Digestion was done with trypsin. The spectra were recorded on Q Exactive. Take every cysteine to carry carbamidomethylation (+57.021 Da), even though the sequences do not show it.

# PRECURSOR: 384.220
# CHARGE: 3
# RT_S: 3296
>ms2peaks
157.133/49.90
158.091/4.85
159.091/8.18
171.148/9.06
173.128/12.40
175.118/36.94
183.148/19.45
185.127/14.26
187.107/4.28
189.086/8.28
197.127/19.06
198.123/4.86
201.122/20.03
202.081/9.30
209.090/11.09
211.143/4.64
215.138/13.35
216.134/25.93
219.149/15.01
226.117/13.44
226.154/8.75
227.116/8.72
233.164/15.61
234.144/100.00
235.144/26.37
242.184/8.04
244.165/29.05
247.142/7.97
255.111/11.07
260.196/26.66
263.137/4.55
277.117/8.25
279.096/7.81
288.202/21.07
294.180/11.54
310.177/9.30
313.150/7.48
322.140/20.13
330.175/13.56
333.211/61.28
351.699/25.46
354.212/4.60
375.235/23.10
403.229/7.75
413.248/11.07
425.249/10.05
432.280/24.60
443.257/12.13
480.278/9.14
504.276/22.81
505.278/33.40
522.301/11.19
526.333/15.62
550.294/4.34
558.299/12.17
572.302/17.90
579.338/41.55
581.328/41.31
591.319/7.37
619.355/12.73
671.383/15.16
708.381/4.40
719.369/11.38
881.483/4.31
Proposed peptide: SNKLEFVVSK [0.99]
Elemental formula: C52H87N13O16
Intensity explained: 27%
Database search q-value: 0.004
Peak identities: b2 202.08 | y2-H2O 216.13 | y2 234.14 | b3-NH3 313.15 | b3 330.18 | y3 333.21 | b4-H2O 425.25 | y4 432.28 | b4 443.26 | b5 572.30 | b6 719.37